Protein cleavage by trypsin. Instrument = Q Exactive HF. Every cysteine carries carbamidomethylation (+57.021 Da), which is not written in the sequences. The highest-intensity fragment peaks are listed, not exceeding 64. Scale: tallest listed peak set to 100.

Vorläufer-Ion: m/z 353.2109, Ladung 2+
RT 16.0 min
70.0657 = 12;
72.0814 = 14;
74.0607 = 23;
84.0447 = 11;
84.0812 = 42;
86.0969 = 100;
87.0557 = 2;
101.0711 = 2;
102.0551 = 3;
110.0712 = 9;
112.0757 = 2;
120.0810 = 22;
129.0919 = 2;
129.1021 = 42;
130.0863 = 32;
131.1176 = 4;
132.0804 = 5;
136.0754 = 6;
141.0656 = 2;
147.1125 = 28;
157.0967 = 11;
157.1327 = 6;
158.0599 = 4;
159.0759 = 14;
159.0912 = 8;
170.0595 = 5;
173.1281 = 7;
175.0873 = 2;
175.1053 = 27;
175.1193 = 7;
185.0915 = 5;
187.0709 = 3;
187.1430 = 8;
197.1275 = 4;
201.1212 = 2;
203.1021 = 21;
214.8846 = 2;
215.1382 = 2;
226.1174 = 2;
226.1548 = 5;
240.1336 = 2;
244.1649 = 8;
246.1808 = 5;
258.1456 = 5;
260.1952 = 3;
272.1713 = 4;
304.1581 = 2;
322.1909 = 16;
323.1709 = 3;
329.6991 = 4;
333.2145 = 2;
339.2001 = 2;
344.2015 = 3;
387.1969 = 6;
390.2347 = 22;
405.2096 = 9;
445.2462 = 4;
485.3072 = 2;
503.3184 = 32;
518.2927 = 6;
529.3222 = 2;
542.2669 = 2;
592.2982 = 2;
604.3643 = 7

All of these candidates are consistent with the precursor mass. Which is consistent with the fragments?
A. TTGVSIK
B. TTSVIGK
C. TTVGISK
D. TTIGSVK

Answer: D

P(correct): 0.99
Assignments: 72.0814 imm. V, 74.0607 a1, 84.0812 imm. K-17, 86.0969 imm. L/I, 129.1021 y1-18, 130.0863 y1-17, 147.1125 y1, 175.1053 a2, 185.0915 b2-18, 187.1430 int(TI-28), 197.1275 int(TI-18), 203.1021 b2, 215.1382 int(TI), 240.1336 int(IGS-18), 246.1808 y2, 258.1456 int(IGS), 333.2145 y3, 344.2015 prec-18^2+, 390.2347 y4, 485.3072 y5-18, 503.3184 y5, 604.3643 y6